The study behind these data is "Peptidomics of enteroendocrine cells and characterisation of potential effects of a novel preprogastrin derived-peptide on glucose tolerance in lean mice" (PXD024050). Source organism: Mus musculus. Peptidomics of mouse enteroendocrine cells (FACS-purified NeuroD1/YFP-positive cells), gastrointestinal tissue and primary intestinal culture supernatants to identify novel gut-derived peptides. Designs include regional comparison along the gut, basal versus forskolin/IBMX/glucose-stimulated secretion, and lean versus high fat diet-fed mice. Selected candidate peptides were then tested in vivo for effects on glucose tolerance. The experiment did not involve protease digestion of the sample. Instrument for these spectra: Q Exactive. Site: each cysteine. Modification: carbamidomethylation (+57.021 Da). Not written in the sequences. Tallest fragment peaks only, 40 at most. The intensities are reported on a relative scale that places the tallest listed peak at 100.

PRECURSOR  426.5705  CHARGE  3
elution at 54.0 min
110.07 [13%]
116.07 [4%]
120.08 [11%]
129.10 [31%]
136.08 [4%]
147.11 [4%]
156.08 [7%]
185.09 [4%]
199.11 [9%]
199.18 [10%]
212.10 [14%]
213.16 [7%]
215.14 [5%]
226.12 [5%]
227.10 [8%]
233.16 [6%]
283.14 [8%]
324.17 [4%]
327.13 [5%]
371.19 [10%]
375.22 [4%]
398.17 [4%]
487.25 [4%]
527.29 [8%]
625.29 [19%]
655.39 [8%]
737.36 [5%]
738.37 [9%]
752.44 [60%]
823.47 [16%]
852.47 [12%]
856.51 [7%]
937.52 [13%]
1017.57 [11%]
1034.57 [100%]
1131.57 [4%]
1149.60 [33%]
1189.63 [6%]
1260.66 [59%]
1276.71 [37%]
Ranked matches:
- KDPNAPKRPPSA - confident
Bonds covered: 8 of 11 | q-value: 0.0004 | Order not shown by the fragments: P9-A12
Assigned peaks:
m/z 371.19: y4
m/z 527.29: y5
m/z 655.39: y6
m/z 752.44: y7
m/z 823.47: y8
m/z 937.52: y9
m/z 1034.57: y10
m/z 1149.60: y11
m/z 226.12: b2-H2O
m/z 227.10: b2-NH3
m/z 185.09: int. PS
m/z 212.10: int. PN
m/z 283.14: int. PNA
m/z 327.13: int. DPN
m/z 398.17: int. DPNA